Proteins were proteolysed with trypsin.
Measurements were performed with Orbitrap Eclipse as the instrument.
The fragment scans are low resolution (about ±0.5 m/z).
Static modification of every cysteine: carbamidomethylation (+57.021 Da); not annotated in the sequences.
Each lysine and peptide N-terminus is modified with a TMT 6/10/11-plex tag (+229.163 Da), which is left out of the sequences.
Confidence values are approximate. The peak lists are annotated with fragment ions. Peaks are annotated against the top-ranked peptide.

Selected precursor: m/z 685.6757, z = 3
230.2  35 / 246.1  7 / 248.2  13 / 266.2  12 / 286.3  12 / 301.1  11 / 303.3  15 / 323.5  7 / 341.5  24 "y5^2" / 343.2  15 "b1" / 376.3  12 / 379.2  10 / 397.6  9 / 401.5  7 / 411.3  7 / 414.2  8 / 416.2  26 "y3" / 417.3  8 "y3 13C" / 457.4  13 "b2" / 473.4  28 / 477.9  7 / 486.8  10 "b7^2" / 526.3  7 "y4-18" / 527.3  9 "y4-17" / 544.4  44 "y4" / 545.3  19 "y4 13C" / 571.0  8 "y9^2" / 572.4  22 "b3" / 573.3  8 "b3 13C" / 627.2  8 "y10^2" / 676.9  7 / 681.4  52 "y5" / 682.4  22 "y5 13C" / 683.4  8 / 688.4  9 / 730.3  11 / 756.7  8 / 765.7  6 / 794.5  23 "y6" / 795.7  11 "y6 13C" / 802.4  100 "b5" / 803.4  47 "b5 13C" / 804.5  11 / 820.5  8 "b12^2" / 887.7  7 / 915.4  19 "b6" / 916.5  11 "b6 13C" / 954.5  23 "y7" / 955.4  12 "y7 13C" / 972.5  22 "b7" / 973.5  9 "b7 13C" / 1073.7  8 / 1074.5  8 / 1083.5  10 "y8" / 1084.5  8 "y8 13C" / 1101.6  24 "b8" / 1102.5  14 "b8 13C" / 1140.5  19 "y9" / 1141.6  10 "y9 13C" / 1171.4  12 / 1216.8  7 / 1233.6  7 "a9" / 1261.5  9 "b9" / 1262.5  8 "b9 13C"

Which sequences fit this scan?
#1 LNDDDLGECLHQIQR (high, 99%)

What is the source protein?
Cubilin (Cubn, Q9JLB4), residues 70 to 84.